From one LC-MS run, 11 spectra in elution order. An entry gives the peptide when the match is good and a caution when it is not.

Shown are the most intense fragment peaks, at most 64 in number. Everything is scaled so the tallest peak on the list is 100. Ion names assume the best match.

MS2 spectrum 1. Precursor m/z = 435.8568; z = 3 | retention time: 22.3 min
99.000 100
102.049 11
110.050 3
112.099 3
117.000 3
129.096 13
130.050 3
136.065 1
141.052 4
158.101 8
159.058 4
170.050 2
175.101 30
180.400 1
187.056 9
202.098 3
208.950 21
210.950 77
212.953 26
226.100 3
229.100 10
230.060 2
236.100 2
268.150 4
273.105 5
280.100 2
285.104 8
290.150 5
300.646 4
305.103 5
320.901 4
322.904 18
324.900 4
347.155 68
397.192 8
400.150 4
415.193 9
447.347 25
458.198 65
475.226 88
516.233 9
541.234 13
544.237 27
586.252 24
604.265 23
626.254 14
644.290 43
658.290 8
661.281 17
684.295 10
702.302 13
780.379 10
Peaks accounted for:
| m/z | ion |
|---|---|
| 290.150 | y2 |
| 475.226 | y4 |
| 604.265 | y5 |
| 661.281 | y6 |
| 415.193 | b4 |
| 544.237 | b5 |
| 702.302 | b7 |
| 458.198 | y4-NH3 |
| 586.252 | y5-H2O |
| 684.295 | b7-H2O |
Leading candidate: [Carbamidomethyl]-GDKGETGEQGDR
Assignment confidence: 70%
Alternative assignments: none in contention

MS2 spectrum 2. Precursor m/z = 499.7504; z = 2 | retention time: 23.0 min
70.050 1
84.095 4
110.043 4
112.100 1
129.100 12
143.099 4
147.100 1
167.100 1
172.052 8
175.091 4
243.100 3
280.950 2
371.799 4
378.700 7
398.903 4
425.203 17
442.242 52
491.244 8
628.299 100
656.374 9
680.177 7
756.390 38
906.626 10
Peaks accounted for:
| m/z | ion |
|---|---|
| 442.242 | y4 |
| 628.299 | y6 |
| 756.390 | y7 |
| 378.700 | y7²⁺ |
| 491.244 | p-NH3²⁺ |
| 243.100 | internal-EP[Oxidation] |
Leading candidate: NGAKGEP[Oxidation]GPR
Assignment confidence: 35%
Alternative assignments: none in contention

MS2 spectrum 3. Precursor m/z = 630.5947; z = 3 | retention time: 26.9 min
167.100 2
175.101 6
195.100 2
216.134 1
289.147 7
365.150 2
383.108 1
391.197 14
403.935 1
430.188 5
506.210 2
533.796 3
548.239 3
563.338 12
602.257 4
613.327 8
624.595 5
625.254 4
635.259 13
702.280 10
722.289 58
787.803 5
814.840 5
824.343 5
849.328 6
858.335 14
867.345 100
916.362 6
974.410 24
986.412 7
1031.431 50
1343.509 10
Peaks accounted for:
| m/z | ion |
|---|---|
| 635.259 | y5 |
| 722.289 | y6 |
| 916.362 | y8 |
| 867.345 | y15²⁺ |
| 974.410 | b8 |
| 1031.431 | b9 |
| 858.335 | b15²⁺ |
| 849.328 | b15-H2O²⁺ |
| 216.134 | a2 |
| 624.595 | p-H2O³⁺ |
Leading candidate: [Carbamidomethyl]-VSQDRDSEGHSEDSER
Assignment confidence: 75%
Alternative assignments: none in contention

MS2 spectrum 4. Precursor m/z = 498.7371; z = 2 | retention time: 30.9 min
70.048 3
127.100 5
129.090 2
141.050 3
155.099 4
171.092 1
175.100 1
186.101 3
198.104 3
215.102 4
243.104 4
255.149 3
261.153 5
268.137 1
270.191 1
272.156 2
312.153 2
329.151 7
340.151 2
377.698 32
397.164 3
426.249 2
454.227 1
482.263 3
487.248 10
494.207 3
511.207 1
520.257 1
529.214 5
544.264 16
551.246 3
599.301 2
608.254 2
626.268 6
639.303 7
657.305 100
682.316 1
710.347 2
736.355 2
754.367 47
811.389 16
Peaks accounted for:
| m/z | ion |
|---|---|
| 261.153 | y3 |
| 487.248 | y5 |
| 544.264 | y6 |
| 754.367 | y8 |
| 811.389 | y9 |
| 243.104 | b4 |
| 639.303 | y7-H2O |
| 736.355 | y8-H2O |
| 511.207 | internal-P[Oxidation]GPEGG |
| 551.246 | internal-PP[Oxidation]GPEG |
Leading candidate: GGAGPP[Oxidation]GPEGGK
Assignment confidence: 40%
Alternative assignments: none in contention

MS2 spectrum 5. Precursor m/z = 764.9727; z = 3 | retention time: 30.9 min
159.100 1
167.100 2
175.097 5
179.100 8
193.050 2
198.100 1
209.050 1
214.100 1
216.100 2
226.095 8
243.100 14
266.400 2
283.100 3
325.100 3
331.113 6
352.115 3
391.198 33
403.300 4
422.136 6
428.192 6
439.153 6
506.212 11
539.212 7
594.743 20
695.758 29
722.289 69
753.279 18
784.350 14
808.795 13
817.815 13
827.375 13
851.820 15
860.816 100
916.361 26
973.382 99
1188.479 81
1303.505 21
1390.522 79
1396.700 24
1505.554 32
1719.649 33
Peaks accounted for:
| m/z | ion |
|---|---|
| 391.198 | y3 |
| 506.212 | y4 |
| 722.289 | y6 |
| 916.361 | y7 |
| 973.382 | y8 |
| 1188.479 | y10 |
| 594.743 | y10²⁺ |
| 1303.505 | y11 |
| 1390.522 | y12 |
| 695.758 | y12²⁺ |
| 1505.554 | y13 |
| 753.279 | y13²⁺ |
| 860.816 | y15²⁺ |
| 808.795 | y14-NH3²⁺ |
| 851.820 | y15-H2O²⁺ |
| 283.100 | b3-NH3 |
Leading candidate: NQGSSVSQDSDSQGH[Carbamidomethyl]SEDSER
Assignment confidence: 40%
Alternative assignments: none in contention

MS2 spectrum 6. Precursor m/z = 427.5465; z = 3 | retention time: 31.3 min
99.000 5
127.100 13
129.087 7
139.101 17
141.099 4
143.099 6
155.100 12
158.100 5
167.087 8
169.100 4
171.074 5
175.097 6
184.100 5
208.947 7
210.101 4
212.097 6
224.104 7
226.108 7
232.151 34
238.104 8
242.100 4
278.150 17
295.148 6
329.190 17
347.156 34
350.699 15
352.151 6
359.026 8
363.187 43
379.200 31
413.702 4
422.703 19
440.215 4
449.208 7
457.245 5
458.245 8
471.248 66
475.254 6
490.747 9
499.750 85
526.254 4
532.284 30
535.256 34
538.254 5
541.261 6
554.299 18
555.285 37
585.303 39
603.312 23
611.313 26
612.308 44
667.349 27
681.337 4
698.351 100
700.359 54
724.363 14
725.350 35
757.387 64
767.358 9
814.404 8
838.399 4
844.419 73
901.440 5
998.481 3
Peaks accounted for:
| m/z | ion |
|---|---|
| 475.254 | y4 |
| 532.284 | y5 |
| 603.312 | y6 |
| 700.359 | y7 |
| 757.387 | y8 |
| 379.200 | y8²⁺ |
| 844.419 | y9 |
| 471.248 | y10²⁺ |
| 998.481 | y11 |
| 499.750 | y11²⁺ |
| 457.245 | y4-H2O |
| 585.303 | y6-H2O |
| 413.702 | y9-H2O²⁺ |
| 490.747 | y11-H2O²⁺ |
| 526.254 | y12-H2O²⁺ |
Leading candidate: [Carbamidomethyl]-GPAGPSGPAGKDGR
Assignment confidence: 40%
Alternative assignments: none in contention

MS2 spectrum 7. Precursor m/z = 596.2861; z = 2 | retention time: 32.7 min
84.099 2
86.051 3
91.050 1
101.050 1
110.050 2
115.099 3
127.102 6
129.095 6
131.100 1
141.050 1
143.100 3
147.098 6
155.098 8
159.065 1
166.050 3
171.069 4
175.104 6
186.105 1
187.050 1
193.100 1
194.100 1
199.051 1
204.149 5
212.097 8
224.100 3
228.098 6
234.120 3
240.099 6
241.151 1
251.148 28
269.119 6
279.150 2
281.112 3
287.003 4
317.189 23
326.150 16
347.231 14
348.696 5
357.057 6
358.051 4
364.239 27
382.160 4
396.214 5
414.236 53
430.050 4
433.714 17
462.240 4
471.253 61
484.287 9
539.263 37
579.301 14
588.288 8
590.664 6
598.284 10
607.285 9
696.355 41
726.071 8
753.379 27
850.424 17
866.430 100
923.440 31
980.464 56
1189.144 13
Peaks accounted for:
| m/z | ion |
|---|---|
| 414.236 | y4 |
| 471.253 | y5 |
| 696.355 | y7 |
| 753.379 | y8 |
| 866.430 | y9 |
| 433.714 | y9²⁺ |
| 923.440 | y10 |
| 462.240 | y10²⁺ |
| 980.464 | y11 |
| 539.263 | y12²⁺ |
| 212.097 | b3 |
| 269.119 | b4 |
| 326.150 | b5 |
Leading candidate: GGPGGP[Oxidation]GPQGPP[Oxidation]GK
Assignment confidence: 70%
Alternative assignments: none in contention

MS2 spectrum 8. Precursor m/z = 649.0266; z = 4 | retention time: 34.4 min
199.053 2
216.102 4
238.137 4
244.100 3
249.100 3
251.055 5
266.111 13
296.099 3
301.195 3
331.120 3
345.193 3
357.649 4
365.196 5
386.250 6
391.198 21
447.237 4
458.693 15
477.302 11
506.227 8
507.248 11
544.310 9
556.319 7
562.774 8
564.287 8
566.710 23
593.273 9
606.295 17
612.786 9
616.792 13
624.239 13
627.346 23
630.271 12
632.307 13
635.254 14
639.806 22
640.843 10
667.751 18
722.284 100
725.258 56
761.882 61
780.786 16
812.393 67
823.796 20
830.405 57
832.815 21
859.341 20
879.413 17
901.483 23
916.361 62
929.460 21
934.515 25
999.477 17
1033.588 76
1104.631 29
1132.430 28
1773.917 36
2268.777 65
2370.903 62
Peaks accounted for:
| m/z | ion |
|---|---|
| 391.198 | y3 |
| 506.227 | y4 |
| 635.254 | y5 |
| 722.284 | y6 |
| 859.341 | y7 |
| 916.361 | y8 |
| 458.693 | y8²⁺ |
| 1132.430 | y10 |
| 624.239 | y11²⁺ |
| 667.751 | y12²⁺ |
| 725.258 | y13²⁺ |
| 832.815 | y15²⁺ |
| 345.193 | b3 |
| 780.786 | y14-NH3²⁺ |
| 823.796 | y15-H2O²⁺ |
| 812.393 | b8-NH3 |
| 331.120 | internal-SQD |
Leading candidate: TSRPRGSSVSQDSDSEGHSEDSER with an M+1 precursor
Assignment confidence: 65%
Alternative assignments: TSRPRGSSVSQ[Deamidated]DSDSEGHSEDSER (20%)

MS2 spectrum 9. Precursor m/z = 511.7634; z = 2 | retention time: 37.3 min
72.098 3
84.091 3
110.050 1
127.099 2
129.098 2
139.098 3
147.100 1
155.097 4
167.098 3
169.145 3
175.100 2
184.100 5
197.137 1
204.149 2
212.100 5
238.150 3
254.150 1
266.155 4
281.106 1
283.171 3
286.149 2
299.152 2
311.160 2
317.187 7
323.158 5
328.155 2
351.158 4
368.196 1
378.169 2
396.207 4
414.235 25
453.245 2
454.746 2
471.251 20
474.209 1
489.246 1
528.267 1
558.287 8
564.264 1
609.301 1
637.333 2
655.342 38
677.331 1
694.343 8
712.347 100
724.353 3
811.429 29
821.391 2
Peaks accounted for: no assignments
Leading candidate: none found

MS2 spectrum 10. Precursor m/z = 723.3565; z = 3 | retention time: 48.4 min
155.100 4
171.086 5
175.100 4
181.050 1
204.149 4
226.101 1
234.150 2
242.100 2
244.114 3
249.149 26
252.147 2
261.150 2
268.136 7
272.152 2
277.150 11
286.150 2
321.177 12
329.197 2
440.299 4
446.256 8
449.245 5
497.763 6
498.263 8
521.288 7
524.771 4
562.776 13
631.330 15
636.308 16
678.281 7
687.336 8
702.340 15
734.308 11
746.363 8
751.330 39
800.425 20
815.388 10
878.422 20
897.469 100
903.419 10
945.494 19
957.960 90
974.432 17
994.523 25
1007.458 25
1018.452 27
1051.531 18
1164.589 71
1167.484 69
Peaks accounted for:
| m/z | ion |
|---|---|
| 261.150 | y3 |
| 800.425 | y9 |
| 897.469 | y10 |
| 449.245 | y10²⁺ |
| 994.523 | y11 |
| 497.763 | y11²⁺ |
| 1051.531 | y12 |
| 1164.589 | y13 |
| 631.330 | y14²⁺ |
| 957.960 | y22²⁺ |
| 815.388 | y19-H2O²⁺ |
Leading candidate: VGPP[Oxidation]GPSGNAGPP[Oxidation]GPPGPAGKEGGK
Assignment confidence: 35%
Alternative assignments: none in contention

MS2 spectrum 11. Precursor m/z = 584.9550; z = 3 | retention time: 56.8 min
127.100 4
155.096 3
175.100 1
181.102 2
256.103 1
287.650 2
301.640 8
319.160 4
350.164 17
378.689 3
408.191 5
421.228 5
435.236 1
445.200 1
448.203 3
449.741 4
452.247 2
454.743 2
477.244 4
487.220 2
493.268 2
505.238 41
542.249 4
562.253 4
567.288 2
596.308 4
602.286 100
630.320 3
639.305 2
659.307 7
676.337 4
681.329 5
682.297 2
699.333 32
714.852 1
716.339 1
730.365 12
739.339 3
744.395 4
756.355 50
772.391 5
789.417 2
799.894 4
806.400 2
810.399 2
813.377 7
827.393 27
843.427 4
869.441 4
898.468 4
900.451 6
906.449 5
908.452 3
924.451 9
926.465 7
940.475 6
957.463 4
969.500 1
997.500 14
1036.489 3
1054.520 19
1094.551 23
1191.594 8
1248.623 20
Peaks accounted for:
| m/z | ion |
|---|---|
| 699.333 | y7 |
| 756.355 | y8 |
| 378.689 | y8²⁺ |
| 827.393 | y9 |
| 940.475 | y10 |
| 716.339 | b7 |
| 813.377 | b8 |
| 926.465 | b9 |
| 997.500 | b10 |
| 1054.520 | b11 |
| 567.288 | y6-NH3 |
| 681.329 | y7-H2O |
| 739.339 | y8-NH3 |
| 908.452 | b9-H2O |
| 898.468 | a9 |
| 969.500 | a10 |
Leading candidate: YPGPTAEPLAGDRPPTGG
Assignment confidence: 45%
Alternative assignments: none in contention

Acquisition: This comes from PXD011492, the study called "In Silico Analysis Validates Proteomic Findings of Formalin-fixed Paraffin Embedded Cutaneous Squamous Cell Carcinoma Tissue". Origin (species): Homo sapiens. Laser-capture microdissected FFPE tissue was extracted in RapiGest/TEAB with heat, reduced with TCEP, alkylated with iodoacetamide, digested with trypsin and desalted on Oasis HLB. Label-free LC-MS/MS was run on an LTQ Orbitrap. Sample details: material: skin tissue, formalin-fixed paraffin-embedded, laser-capture microdissected; clinical group: normal skin. Protein digestion was performed with trypsin. For these measurements the instrument was LTQ Orbitrap.